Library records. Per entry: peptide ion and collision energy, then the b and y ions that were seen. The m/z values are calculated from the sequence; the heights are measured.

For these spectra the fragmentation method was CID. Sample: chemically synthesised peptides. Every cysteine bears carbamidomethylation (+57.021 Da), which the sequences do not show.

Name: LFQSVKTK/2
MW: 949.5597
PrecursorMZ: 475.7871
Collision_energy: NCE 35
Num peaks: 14
147.113 3 y_1
248.160 11 y_2
261.160 30 b_2
345.711 11 y_6^2+
376.255 11 y_3
389.218 11 b_3
402.734 1 b_7^2+
419.245 47 y_7^2+
562.356 55 y_5
575.319 4 b_5
690.414 100 y_6
703.414 2 b_6
804.461 9 b_7
837.483 7 y_7

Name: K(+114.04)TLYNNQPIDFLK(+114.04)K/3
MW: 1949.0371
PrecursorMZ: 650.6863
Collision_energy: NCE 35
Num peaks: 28
229.142 2 b_3^2+
344.193 6 b_2
367.695 2 b_5^2+
389.251 9 y_2
424.717 19 b_6^2+
439.261 2 y_6^2+
457.277 13 b_3
487.787 73 y_7^2+
488.746 40 b_7^2+
502.335 9 y_3
537.272 8 b_8^2+
551.816 3 y_8^2+
593.814 10 b_9^2+
608.838 2 y_9^2+
620.340 13 b_4
665.859 3 y_10^2+
724.862 1 b_11^2+
734.383 14 b_5
747.391 8 y_11^2+
764.430 45 y_5
781.404 3 b_12^2+
803.933 8 y_12^2+
848.426 9 b_6
854.457 2 y_13^2+
877.514 12 y_6
902.473 17 b_13^2+
974.567 100 y_7
976.485 35 b_7

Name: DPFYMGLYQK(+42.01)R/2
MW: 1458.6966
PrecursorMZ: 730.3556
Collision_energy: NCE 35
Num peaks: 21
213.087 1 b_2
345.224 10 y_2
360.155 26 b_3
469.250 3 y_7^2+
473.283 27 y_3
523.219 37 b_4
550.781 3 y_8^2+
624.316 18 y_9^2+
636.346 60 y_4
654.259 50 b_5
672.842 11 y_10^2+
711.281 11 b_6
749.430 15 y_5
806.452 100 y_6
824.365 43 b_7
937.492 92 y_7
987.428 24 b_8
1100.556 33 y_8
1115.487 9 b_9
1247.624 5 y_9
1285.592 10 b_10

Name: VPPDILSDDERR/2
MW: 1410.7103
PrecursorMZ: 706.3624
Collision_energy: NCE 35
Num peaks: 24
331.220 17 y_2
389.178 2 y_6^2+
409.208 4 b_4
445.720 3 y_7^2+
460.263 24 y_3
502.262 53 y_8^2+
522.292 9 b_5
559.775 6 y_9^2+
575.290 27 y_4
608.302 59 y_10^2+
619.307 2 b_11^2+
635.376 10 b_6
656.828 100 y_11^2+
690.317 6 y_5
722.408 2 b_7
777.349 5 y_6
837.435 21 b_8
890.433 4 y_7
952.462 18 b_9
1003.517 8 y_8
1081.505 16 b_10
1118.544 11 y_9
1215.596 15 y_10
1237.606 11 b_11

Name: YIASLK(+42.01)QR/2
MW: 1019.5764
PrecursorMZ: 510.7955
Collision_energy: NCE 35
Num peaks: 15
175.119 2 y_1
277.155 33 b_2
303.178 7 y_2
348.192 13 b_3
372.722 9 y_6^2+
429.264 2 y_7^2+
435.224 4 b_4
473.283 24 y_3
548.308 6 b_5
586.367 8 y_4
673.399 26 y_5
718.413 3 b_6
744.436 100 y_6
846.472 2 b_7
857.520 1 y_7

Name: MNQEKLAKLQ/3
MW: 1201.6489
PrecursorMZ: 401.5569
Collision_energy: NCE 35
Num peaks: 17
147.076 5 y_1
246.091 4 b_2
260.160 4 y_2
286.692 11 y_5^2+
316.147 1 b_5^2+
350.739 1 y_6^2+
372.689 4 b_6^2+
374.149 6 b_3
388.255 6 y_3
415.261 3 y_7^2+
459.293 18 y_4
472.255 3 b_8^2+
479.290 23 y_8^2+
528.797 15 b_9^2+
536.311 100 y_9^2+
572.377 8 y_5
631.287 2 b_5

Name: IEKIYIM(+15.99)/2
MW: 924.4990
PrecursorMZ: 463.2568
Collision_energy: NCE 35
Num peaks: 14
166.053 29 y_1
242.660 1 b_4^2+
243.134 35 b_2
279.137 20 y_2
371.229 5 b_3
380.734 22 b_6^2+
406.715 6 y_6^2+
442.201 15 y_3
484.313 9 b_4
555.285 8 y_4
647.376 14 b_5
683.380 100 y_5
760.460 44 b_6
812.422 27 y_6